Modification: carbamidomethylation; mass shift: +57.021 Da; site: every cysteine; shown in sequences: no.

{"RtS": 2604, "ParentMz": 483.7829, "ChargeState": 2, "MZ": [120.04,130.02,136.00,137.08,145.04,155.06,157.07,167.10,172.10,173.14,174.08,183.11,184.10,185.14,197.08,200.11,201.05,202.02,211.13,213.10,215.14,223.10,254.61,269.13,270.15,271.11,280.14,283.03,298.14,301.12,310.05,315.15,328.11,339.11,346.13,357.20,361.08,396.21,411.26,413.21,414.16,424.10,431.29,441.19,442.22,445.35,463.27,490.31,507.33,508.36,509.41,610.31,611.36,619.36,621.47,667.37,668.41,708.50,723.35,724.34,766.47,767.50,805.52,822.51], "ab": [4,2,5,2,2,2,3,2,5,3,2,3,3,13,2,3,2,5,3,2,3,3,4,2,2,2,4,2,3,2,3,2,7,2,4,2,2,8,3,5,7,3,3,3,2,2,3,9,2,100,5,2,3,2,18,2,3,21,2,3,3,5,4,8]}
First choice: GSNSLPLLR[+10.0083] [0.99]
Elemental formula: C35[13C]6H73N9[15N]4O13
Bonds covered: 7 of 8
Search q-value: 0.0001
Source protein: Transmembrane protein 33 (TMEM33, P57088)
Residues: 135-143
Species: Homo sapiens
Identified fragments: 185.14 y1 +R[+10.0083]; 298.14 y2 +L; 411.26 y3 +L; 508.36 y4 +P; 621.47 y5 +L; 708.50 y6 +S; 822.51 y7 +N; 145.04 b2 +GS; 346.13 b4 +NS; 490.31 y4-H2O; 805.52 y7-NH3; 328.11 b4-H2O; 441.19 b5-H2O; 509.41 y4 M+1

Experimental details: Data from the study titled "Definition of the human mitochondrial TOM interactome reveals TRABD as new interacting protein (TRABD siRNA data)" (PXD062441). The origin of the sample is Homo sapiens. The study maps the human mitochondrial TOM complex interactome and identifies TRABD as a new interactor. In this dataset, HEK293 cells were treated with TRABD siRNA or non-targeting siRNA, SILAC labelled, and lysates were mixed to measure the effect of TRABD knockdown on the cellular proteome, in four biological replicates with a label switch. Proteolytic enzyme: trypsin. The instrument was Orbitrap Ascend, and the fragmentation method was HCD. Fragments were measured at unit resolution, so match them within 0.5 m/z.